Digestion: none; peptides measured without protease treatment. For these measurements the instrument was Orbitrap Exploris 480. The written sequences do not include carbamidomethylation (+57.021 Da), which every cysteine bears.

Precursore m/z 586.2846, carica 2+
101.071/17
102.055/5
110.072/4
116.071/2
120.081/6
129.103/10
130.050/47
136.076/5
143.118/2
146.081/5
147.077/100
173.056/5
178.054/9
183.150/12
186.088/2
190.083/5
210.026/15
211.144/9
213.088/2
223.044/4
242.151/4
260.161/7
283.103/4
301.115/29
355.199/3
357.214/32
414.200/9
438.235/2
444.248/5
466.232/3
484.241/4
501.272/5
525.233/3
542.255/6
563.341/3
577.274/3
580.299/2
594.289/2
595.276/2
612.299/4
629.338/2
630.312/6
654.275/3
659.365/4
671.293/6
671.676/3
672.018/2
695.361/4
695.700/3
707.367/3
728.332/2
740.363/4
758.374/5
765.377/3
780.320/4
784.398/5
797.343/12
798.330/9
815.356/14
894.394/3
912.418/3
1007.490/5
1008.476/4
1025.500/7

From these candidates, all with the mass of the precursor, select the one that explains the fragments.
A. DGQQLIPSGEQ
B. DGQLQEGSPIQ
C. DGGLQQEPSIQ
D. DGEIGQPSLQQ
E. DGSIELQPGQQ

DGQLQEGSPIQ, candidate B. Matched b and y fragment ions: 6 for A, 15 for B, 7 for C, 3 for D and 3 for E.

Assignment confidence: 99%
Assignments:
147.077,y1
260.161,y2
357.214,y3
444.248,y4
501.272,y5
630.312,y6
758.374,y7
173.056,b2
301.115,b3
414.200,b4
542.255,b5
728.332,b7
815.356,b8
912.418,b9
1025.500,b10
130.050,y1-NH3
242.151,y2-H2O
484.241,y5-NH3
612.299,y6-H2O
740.363,y7-H2O
283.103,b3-H2O
525.233,b5-NH3
654.275,b6-NH3
797.343,b8-H2O
798.330,b8-NH3
894.394,b9-H2O
1007.490,b10-H2O
1008.476,b10-NH3
577.274,precursor-H2O^2
183.150,internal-PI-CO
186.088,internal-GQ
211.144,internal-PI
355.199,internal-GSPI
101.071,immonium Q
102.055,immonium E